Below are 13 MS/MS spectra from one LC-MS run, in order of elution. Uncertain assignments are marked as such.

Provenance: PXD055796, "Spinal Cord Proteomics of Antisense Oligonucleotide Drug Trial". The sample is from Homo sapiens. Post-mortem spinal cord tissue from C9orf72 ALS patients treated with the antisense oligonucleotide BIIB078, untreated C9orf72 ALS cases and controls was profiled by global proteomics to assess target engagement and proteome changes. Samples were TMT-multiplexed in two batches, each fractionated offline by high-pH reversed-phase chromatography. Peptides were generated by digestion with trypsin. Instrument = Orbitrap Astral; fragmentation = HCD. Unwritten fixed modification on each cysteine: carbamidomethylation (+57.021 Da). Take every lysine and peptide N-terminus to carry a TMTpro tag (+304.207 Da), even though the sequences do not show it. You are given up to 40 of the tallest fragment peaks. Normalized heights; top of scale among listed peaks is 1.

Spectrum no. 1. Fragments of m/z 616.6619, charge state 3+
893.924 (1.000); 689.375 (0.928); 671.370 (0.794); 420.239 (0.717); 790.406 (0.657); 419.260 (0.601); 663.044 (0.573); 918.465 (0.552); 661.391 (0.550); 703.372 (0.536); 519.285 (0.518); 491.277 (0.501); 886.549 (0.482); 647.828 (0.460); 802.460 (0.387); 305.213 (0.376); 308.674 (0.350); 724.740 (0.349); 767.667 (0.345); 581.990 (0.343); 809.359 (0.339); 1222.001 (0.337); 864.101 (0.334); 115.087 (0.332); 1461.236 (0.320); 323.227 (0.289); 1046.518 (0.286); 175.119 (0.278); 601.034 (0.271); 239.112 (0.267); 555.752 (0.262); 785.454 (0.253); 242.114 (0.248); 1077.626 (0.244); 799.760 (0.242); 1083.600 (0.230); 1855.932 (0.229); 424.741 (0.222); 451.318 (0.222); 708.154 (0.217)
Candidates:
1) DAPTIQQSSPGSSLR, 99%
Molecular formula: C71[13C]7H131N21[15N]2O28
Explained intensity: 43%
Fragment annotation: y1 = 175.119, y5 = 519.285, y6 2+ = 308.674, y7 = 703.372, y8 = 790.406, y9 = 918.465, y10 = 1046.518, b1 = 420.239, b2 = 491.277, b4 = 689.375, b5 = 802.460, b4-H2O = 671.370, SPG internal = 242.114, whole tag = 305.213

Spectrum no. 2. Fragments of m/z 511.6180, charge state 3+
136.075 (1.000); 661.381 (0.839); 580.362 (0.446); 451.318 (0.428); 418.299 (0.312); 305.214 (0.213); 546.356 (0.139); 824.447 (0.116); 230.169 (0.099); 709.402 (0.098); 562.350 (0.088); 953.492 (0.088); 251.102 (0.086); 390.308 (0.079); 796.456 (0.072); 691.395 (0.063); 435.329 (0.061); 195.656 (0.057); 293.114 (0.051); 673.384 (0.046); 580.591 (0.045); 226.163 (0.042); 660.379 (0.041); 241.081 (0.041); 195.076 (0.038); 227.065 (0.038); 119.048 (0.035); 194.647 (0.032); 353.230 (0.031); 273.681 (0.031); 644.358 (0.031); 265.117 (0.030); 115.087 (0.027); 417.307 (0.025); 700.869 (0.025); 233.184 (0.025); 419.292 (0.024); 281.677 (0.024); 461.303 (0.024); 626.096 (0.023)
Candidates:
1) LQDYEEK, 99%
Molecular formula: C56[13C]14H111N11[15N]4O22
Explained intensity: 83%
Fragment annotation: y1 = 451.318, y1 2+ = 226.163, y2 = 580.362, y3 = 709.402, b1 = 418.299, b2 = 546.356, b3 = 661.381, b4 = 824.447, b5 = 953.492, y2-H2O = 562.350, y2-H2O 2+ = 281.677, y3-H2O = 691.395, b3-NH3 = 644.358, a1 = 390.308, a4 = 796.456, YE-CO internal = 265.117, YE internal = 293.114, imm(Y) = 136.075, whole tag = 305.214

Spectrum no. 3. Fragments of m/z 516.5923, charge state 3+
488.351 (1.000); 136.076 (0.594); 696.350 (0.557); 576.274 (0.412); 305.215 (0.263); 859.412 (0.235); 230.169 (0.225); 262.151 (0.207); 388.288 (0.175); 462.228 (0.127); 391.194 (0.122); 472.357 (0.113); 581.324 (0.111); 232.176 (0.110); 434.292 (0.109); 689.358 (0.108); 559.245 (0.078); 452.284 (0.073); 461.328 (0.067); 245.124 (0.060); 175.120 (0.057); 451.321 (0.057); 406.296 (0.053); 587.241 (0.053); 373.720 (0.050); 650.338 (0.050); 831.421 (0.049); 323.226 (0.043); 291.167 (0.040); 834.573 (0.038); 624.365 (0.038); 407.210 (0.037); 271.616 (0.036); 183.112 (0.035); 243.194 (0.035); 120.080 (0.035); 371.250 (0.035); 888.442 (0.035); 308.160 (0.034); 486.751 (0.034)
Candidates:
1) FEDYLNAESR, 99%
Molecular formula: C62[13C]7H103N15[15N]2O23
Explained intensity: 55%
Fragment annotation: y1 = 175.120, y2 = 262.151, y3 = 391.194, y4 = 462.228, y5 = 576.274, y6 = 689.358, b1 = 452.284, b2 = 581.324, b3 = 696.350, b4 = 859.412, y2-NH3 = 245.124, y5-NH3 = 559.245, a4 = 831.421, imm(F) = 120.080, imm(Y) = 136.076, whole tag = 305.215

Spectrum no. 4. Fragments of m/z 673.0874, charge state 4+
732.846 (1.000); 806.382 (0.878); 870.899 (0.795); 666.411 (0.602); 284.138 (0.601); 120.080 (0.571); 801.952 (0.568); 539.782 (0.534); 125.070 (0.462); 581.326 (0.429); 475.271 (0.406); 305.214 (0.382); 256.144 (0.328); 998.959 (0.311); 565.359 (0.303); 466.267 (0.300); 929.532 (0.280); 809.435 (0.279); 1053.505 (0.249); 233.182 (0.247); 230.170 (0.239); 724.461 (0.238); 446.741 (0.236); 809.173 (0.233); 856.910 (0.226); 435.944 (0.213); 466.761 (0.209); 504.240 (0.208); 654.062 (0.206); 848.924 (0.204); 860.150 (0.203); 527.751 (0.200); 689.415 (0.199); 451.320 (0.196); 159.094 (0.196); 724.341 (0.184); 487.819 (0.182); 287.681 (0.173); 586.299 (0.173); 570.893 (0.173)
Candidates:
1) DRDDNSVVGSDFEPWTNK, 90%
Molecular formula: C104[13C]14H179N27[15N]4O40
Explained intensity: 53%
Fragment annotation: y1 = 451.320, y2 = 565.359, y3 = 666.411, y5 2+ = 475.271, b4 = 806.382, b6 2+ = 504.240, b11 2+ = 732.846, b13 2+ = 870.899, y5-H2O 2+ = 466.267, y5-NH3 2+ = 466.761, b11-NH3 2+ = 724.341, PW-CO internal = 256.144, PW internal = 284.138, imm(F) = 120.080, imm(W) = 159.094, whole tag = 305.214

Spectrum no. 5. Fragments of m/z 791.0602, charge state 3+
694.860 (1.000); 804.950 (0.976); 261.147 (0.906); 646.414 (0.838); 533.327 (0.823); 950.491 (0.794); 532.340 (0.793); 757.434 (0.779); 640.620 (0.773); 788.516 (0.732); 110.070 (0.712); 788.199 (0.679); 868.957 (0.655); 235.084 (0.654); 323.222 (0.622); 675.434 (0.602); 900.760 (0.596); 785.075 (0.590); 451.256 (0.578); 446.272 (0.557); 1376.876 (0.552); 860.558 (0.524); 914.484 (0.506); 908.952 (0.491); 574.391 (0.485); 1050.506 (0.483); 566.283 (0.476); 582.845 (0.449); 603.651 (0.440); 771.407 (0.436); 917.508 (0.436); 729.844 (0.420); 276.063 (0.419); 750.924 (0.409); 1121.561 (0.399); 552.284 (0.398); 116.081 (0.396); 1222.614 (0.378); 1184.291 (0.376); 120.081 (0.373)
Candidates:
1) NLSNDDSVTDSQMLTAISR, 90%
Molecular formula: C90[13C]7H164N26[15N]2O38S
Explained intensity: 13%
Fragment annotation: y4 = 446.272, y10 = 1121.561, y11 = 1222.614, b2 = 532.340, b7 = 1050.506, y10-H2O 2+ = 552.284

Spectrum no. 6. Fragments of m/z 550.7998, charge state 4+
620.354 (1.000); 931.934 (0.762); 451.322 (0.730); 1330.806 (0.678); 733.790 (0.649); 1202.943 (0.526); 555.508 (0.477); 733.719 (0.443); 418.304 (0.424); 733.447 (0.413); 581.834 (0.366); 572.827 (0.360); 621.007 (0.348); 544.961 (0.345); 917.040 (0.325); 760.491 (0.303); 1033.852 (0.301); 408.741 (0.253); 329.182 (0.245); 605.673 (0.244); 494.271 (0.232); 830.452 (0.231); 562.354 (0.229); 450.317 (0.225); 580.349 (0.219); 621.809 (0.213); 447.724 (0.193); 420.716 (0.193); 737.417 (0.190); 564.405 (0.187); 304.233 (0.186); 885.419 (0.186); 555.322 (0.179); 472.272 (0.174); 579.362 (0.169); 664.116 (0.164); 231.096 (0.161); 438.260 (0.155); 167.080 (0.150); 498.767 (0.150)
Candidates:
1) ISDLTTNLAEEEEK, 90%
Molecular formula: C82[13C]14H160N18[15N]4O35
Explained intensity: 23%
Fragment annotation: y1 = 451.322, b1 = 418.304, b3 = 620.354, b4 = 733.447, y2-H2O = 562.354, TNL internal = 329.182

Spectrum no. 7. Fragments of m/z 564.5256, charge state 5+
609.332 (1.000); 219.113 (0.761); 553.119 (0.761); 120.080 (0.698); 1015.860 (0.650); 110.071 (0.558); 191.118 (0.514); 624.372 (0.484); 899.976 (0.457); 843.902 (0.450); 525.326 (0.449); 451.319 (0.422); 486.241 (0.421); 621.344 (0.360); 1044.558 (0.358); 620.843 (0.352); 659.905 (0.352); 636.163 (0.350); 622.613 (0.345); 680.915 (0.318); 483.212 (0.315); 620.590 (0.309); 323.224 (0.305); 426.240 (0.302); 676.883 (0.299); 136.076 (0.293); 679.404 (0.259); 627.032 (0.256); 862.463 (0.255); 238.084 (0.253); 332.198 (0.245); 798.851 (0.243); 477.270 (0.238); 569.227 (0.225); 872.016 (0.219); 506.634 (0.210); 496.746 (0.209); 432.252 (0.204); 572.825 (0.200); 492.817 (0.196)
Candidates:
1) FALPSPQHILGLPVGQHIYLSAR, 60%
Fragment annotation: y5 = 609.332, y9 = 1044.558, y11 2+ = 620.843, IYLS internal = 477.270, imm(H) = 110.071, imm(F) = 120.080, imm(Y) = 136.076, y11 2+ isotope = 621.344

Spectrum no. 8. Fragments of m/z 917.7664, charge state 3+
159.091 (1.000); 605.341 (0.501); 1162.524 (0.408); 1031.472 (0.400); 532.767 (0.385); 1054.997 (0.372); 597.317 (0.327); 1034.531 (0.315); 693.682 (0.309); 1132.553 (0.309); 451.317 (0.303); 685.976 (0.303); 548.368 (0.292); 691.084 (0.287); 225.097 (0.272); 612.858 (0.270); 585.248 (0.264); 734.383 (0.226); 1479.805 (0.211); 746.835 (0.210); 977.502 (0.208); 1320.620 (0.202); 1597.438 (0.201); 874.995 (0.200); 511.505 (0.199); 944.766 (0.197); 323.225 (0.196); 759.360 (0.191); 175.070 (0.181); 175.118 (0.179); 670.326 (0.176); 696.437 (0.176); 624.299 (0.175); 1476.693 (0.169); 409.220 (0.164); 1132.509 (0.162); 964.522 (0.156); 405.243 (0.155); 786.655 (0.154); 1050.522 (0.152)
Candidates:
1) YEMTSDTWLSQQNEEPVFSR, 90%
Molecular formula: C114[13C]7H180N28[15N]2O41S
Explained intensity: 30%
Fragment annotation: y1 = 175.118, y3 = 409.220, y5 = 605.341, y6 = 734.383, y11 = 1320.620, b2 = 597.317, b6 = 1031.472, b7 = 1132.509, imm(W) = 159.091

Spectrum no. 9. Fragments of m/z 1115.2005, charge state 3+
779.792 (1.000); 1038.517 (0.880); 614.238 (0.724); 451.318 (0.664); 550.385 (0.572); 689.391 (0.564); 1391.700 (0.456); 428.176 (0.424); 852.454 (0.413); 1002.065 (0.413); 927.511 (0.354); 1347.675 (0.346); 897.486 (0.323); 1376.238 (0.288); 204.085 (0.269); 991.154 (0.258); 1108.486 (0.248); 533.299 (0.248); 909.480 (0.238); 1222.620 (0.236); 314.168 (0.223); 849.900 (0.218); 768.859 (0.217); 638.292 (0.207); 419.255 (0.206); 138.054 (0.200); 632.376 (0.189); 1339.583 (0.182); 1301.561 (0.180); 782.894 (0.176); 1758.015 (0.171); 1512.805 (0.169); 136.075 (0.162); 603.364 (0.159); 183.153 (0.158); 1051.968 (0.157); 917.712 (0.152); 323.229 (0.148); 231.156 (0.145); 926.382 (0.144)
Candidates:
1) GGNVGYGEPSDQADVVM(+15.99)SMTTDDFVK, 85%
Molecular formula: C130[13C]14H225N31[15N]4O51S2
Explained intensity: 52%
Fragment annotation: y1 = 451.318, y2 = 550.385, y5 = 927.511, y9 = 1347.675, b2 = 419.255, b3 = 533.299, b4 = 632.376, b5 = 689.391, b6 = 852.454, b7 = 909.480, b8 = 1038.517, b10 = 1222.620, DVV internal = 314.168, PSDQ internal = 428.176, PSDQAD internal = 614.238, imm(Y) = 136.075

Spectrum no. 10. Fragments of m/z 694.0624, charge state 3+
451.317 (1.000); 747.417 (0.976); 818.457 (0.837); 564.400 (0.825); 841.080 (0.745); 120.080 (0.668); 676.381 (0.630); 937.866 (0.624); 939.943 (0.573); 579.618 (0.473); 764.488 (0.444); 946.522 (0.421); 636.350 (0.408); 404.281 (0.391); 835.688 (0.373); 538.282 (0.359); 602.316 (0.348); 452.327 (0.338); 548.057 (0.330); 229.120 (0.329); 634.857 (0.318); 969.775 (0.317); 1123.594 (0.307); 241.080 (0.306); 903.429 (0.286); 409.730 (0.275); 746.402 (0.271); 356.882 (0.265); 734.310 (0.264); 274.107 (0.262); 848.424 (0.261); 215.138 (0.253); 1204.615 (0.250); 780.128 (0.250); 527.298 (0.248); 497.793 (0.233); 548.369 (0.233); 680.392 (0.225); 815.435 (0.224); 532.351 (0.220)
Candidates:
1) ELEAAQEQLAELK, 99%
Molecular formula: C79[13C]14H156N18[15N]4O30
Explained intensity: 31%
Fragment annotation: y1 = 451.317, y2 = 564.400, y4 = 764.488, b3 = 676.381, b4 = 747.417, b5 = 818.457, b6 = 946.522

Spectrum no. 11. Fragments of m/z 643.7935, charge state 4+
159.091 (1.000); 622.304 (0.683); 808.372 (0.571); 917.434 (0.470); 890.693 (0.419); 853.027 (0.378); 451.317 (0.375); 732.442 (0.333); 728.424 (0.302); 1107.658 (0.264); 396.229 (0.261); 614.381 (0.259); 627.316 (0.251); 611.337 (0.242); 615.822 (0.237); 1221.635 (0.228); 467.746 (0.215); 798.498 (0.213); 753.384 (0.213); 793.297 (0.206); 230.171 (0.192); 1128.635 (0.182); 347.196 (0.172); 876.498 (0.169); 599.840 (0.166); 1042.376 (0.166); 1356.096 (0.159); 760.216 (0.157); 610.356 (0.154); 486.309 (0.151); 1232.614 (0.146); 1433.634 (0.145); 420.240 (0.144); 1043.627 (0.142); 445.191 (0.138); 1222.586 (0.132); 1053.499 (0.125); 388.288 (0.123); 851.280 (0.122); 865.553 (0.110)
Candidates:
1) DSDWPFCSDEDWNYK, 90%
Molecular formula: C103[13C]14H160N22[15N]4O37S
Explained intensity: 33%
Fragment annotation: y1 = 451.317, y2 = 614.381, y3 = 728.424, b1 = 420.240, b3 = 622.304, b4 = 808.372, imm(W) = 159.091

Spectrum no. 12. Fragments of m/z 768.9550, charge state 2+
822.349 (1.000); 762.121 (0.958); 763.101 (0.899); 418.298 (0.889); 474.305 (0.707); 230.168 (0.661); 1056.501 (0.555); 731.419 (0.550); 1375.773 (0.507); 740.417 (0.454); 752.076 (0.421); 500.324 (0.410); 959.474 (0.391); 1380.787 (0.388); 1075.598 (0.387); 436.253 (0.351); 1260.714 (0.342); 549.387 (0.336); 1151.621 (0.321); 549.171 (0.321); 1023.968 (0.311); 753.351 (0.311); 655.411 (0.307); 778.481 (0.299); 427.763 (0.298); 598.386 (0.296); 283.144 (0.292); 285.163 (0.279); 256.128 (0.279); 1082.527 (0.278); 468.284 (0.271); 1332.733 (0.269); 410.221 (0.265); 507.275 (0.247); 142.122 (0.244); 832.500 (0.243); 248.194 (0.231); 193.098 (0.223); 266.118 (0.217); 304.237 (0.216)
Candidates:
1) LTWSFFK, 90%
Molecular formula: C64[13C]14H115N11[15N]4O16
Explained intensity: 9%
Fragment annotation: y2 = 598.386, y4 = 832.500, b1 = 418.298

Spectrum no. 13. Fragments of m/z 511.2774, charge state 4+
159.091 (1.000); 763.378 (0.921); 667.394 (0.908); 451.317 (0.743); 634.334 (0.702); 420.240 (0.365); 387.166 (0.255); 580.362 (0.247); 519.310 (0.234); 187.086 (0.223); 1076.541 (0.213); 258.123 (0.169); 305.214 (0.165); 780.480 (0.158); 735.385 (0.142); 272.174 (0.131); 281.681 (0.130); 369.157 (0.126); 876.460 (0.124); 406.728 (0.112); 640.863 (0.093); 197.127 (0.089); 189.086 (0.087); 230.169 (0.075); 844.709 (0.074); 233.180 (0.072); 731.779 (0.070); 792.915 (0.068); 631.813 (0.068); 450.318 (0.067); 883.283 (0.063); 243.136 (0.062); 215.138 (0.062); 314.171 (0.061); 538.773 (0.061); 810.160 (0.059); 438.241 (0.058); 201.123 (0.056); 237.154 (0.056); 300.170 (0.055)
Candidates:
1) DVDEIEAWISEK, 99%
Molecular formula: C79[13C]14H146N16[15N]4O30
Explained intensity: 82%
Fragment annotation: y1 = 451.317, y2 = 580.362, y3 = 667.394, y4 = 780.480, b1 = 420.240, b2 = 519.310, b3 = 634.334, b4 = 763.378, b5 = 876.460, b7 = 1076.541, y2-H2O 2+ = 281.681, a4 = 735.385, IS internal = 201.123, AW internal = 258.123, WI-CO internal = 272.174, WI internal = 300.170, IEA internal = 314.171, EAW-H2O internal = 369.157, EAW internal = 387.166, imm(W) = 159.091, whole tag = 305.214